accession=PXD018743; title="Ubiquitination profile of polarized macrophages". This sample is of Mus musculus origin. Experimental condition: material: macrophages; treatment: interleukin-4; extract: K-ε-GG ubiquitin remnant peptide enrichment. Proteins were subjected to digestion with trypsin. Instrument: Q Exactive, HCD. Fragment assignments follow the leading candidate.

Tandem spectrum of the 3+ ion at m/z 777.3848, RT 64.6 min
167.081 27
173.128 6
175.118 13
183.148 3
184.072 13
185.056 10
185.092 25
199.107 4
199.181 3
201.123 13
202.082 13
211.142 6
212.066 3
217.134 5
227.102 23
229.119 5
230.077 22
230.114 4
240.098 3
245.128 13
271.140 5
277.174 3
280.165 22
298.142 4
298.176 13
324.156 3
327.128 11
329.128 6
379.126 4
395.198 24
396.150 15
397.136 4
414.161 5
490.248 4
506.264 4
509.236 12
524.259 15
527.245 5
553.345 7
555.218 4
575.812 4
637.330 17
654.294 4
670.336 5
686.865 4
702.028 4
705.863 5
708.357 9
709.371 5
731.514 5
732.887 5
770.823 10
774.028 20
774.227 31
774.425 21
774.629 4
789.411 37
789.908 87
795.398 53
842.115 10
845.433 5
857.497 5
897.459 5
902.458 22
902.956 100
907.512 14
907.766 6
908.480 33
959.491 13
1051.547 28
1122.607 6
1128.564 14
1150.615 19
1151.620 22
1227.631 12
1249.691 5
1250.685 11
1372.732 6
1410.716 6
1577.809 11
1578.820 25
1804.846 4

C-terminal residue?
R (arginine).

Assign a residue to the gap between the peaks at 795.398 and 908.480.
They sit 113.082 apart, and that matches leucine or isoleucine (L/I) (residue mass 113.084).

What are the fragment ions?
175.118 y1 +R, 395.198 y3 +GY, 637.330 y5 +LE, 708.357 y6 +A, 795.398 y7 +S, 908.480 y8 +I, 1150.615 y9 +K[GG], 575.812 y9 2+, 1249.691 y10 +V, 1577.809 y13 +PAC[Carbamidomethyl], 789.411 y13 2+, 902.458 y15 2+ +PE, 230.077 b2 +ND, 327.128 b3 +P, 414.161 b4 +S, 527.245 b5 +L, 212.066 b2-H2O, 396.150 b4-H2O, 397.136 b4-NH3, 509.236 b5-H2O, 202.082 a2, 280.165 int PSL-H2O, 298.142 int EPA, 298.176 int PSL, 324.156 int PEP, 329.128 int PAC[Carbamidomethyl], 555.218 int PEPAC[Carbamidomethyl], 654.294 int PEPAC[Carbamidomethyl]V, 670.336 int PAC[Carbamidomethyl]VK[GG], 1151.620 y9 iso1

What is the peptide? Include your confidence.
NDPSLPEPAC[Carbamidomethyl]VK[GG]ISALEGYR
Match confidence: 99%

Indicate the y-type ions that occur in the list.
y1, y3, y5, y6, y7, y8, y9, y10, y13 and y15.

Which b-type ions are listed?
b2, b3, b4 and b5.

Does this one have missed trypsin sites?
Missed sites: 0.

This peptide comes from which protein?
Asparagine--tRNA ligase, cytoplasmic (Nars1, Q8BP47), residues 116 to 135.